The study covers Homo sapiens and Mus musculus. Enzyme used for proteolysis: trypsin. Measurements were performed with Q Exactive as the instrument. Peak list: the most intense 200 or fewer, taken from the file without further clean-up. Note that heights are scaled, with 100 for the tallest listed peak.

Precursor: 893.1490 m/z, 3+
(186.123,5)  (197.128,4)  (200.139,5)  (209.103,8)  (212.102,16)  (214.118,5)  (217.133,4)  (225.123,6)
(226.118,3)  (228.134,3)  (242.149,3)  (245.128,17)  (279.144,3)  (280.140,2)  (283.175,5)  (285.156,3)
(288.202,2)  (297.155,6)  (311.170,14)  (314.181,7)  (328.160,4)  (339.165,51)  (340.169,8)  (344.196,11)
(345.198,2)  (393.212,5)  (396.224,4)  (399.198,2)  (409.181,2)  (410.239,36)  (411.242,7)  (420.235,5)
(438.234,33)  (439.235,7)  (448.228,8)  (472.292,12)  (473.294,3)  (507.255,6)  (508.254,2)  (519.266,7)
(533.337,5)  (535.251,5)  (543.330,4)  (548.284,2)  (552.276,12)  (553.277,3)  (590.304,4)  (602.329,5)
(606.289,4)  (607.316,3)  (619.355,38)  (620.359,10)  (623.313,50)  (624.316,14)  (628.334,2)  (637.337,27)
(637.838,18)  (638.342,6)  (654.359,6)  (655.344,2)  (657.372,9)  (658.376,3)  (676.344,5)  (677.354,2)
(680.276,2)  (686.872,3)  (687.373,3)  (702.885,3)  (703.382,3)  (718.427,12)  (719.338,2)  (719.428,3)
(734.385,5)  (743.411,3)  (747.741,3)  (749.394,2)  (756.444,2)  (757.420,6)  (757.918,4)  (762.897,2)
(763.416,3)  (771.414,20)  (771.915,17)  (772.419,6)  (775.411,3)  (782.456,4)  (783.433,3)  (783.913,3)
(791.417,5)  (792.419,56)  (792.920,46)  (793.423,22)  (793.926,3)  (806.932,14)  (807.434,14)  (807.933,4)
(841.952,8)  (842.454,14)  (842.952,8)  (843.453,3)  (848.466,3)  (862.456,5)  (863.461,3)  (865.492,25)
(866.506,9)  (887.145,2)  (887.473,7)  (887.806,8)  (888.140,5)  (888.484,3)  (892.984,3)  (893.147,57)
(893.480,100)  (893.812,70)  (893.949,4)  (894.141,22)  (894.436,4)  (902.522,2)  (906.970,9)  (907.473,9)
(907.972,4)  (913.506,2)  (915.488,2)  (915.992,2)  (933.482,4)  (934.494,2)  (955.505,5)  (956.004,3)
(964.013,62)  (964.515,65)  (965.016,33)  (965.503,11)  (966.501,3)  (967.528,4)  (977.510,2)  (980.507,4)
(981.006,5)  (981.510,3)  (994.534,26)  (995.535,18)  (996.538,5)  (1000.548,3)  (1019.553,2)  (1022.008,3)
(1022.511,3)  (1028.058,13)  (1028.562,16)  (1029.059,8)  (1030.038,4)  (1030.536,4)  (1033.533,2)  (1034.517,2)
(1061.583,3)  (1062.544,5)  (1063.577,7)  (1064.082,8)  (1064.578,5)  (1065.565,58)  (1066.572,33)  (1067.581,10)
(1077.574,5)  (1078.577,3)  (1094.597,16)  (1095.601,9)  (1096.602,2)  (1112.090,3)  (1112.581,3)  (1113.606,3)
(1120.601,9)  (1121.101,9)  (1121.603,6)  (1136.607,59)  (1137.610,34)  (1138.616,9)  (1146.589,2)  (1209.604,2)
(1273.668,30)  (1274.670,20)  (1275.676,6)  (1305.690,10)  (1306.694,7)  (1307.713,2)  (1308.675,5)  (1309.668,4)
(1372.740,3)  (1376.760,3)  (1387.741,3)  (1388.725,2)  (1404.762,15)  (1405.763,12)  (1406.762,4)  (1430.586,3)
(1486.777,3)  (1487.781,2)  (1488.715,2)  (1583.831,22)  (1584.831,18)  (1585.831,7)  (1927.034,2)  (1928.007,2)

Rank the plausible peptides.
[Gln->pyro-Glu]-QLNVNAKPFVPNVHAAEFVPSFLR (confidence 99%)

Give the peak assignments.
893.480 -> prec 3+ M+1; 893.812 -> prec 3+ M+2; 964.515 -> y17 2+ M+1; 964.013 -> y17 2+; 1136.607 -> y10; 1065.565 -> y9; 893.147 -> prec 3+; 792.419 -> y14 2+; 339.165 -> b3; 623.313 -> b6; 792.920 -> y14 2+ M+1; 619.355 -> y5; 410.239 -> a4; 1137.610 -> y10 M+1; 1066.572 -> y9 M+1; 965.016 -> y17 2+ M+2; 438.234 -> b4; 1273.668 -> y11; 637.337 -> y11 2+; 994.534 -> y8; 865.492 -> y7; 894.141 -> prec 3+ M+3; 1583.831 -> y14; 793.423 -> y14 2+ M+2; 1274.670 -> y11 M+1; 771.414 -> b14 2+; 1584.831 -> y14 M+1; 637.838 -> y11 2+ M+1; 995.535 -> y8 M+1; 771.915 -> b14 2+ M+1; 245.128 -> internal-PF; 1094.597 -> b10; 1028.562 -> y18 2+ M+1; 212.102 -> internal-PN; 1404.762 -> b13; 807.434 -> b15 2+ M+1; 806.932 -> b15 2+; 624.316 -> b6 M+1; 311.170 -> a3; 842.454 -> b16 2+; 1028.058 -> y18 2+; 1405.763 -> b13 M+1; 552.276 -> b5; 472.292 -> internal-KPFV; 718.427 -> y6; 344.196 -> internal-PFV; 1067.581 -> y9 M+2; 620.359 -> y5 M+1; 1305.690 -> b12; 1138.616 -> y10 M+2; 906.970 -> b17 2+; 1121.101 -> y20 2+ M+1; 907.473 -> b17 2+ M+1; 1095.601 -> b10 M+1; 1120.601 -> y20 2+; 887.806 -> prec-NH3 3+ M+1; 841.952 -> y15 2+; 1029.059 -> y18 2+ M+2; 448.228 -> internal-PNVH; 1064.082 -> y19 2+ M+1; 209.103 -> internal-HA; 340.169 -> b3 M+1; 842.952 -> b16 2+ M+1; 1306.694 -> b12 M+1; 887.473 -> prec-NH3 3+; 1063.577 -> y19 2+; 439.235 -> b4 M+1; 519.266 -> internal-PNVHA; 1585.831 -> y14 M+2; 314.181 -> internal-NAK; 411.242 -> a4 M+1; 772.419 -> b14 2+ M+2; 1275.676 -> y11 M+2; 654.359 -> internal-PFVPNV; 638.342 -> y11 2+ M+2; 1121.603 -> y20 2+ M+2; 225.123 -> b2; 1064.578 -> y19 2+ M+2; 602.329 -> y5-NH3; 186.123 -> internal-NV-CO; 981.006 -> b18 2+ M+1; 955.505 -> y17-NH3 2+; 535.251 -> b5-NH3; 888.140 -> prec-NH3 3+ M+2; 1077.574 -> b10-NH3; 200.139 -> internal-AK; 214.118 -> internal-NV; 996.538 -> y8 M+2; 734.385 -> b7-NH3; 980.507 -> b18 2+; 606.289 -> b6-NH3; 1030.536 -> b19 2+ M+1; 197.128 -> a2; 807.933 -> b15 2+ M+2; 328.160 -> internal-NVN; 217.133 -> internal-PF-CO; 1406.762 -> b13 M+2; 907.972 -> b17 2+ M+2; 1030.038 -> b19 2+; 590.304 -> internal-PNVHAA; 553.277 -> b5 M+1; 719.428 -> y6 M+1; 228.134 -> internal-LN; 843.453 -> b16 2+ M+2; 956.004 -> y17-NH3 2+ M+1; 1372.740 -> y12; 686.872 -> y12 2+; 285.156 -> internal-VNA; 1078.577 -> b10-NH3 M+1; 848.466 -> b8; 703.382 -> b13 2+ M+1; 1387.741 -> b13-NH3; 981.510 -> b18 2+ M+2; 1486.777 -> y13; 793.926 -> y14 2+ M+3; 1376.760 -> a13; 473.294 -> internal-KPFV M+1; 687.373 -> y12 2+ M+1; 702.885 -> b13 2+; 783.913 -> y14-NH3 2+; 1112.090 -> y20-NH3 2+; 762.897 -> b14-NH3 2+; 915.488 -> y16 2+; 1019.553 -> y18-NH3 2+; 1487.781 -> y13 M+1; 915.992 -> y16 2+ M+1; 977.510 -> b9-H2O; 1927.034 -> y17; 1096.602 -> b10 M+2; 409.181 -> internal-HAAE; 628.334 -> y11-H2O 2+; 288.202 -> y2; 280.140 -> internal-HAA; 345.198 -> internal-PFV M+1; 887.145 -> prec-H2O 3+; 399.198 -> internal-NVNA

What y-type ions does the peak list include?
y2, y5, y6, y7, y8, y9, y10, y11, y12, y13, y14, y15, y16, y17, y18, y19 and y20.

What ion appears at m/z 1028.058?
The ion y18 2+ accounts for m/z 1028.058: the last 18 residues (KPFVPNVHAAEFVPSFLR), charge 2+.

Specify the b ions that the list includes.
b2, b3, b4, b5, b6, b8, b10, b12, b13, b14, b15, b16, b17, b18 and b19.

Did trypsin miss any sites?
No, none.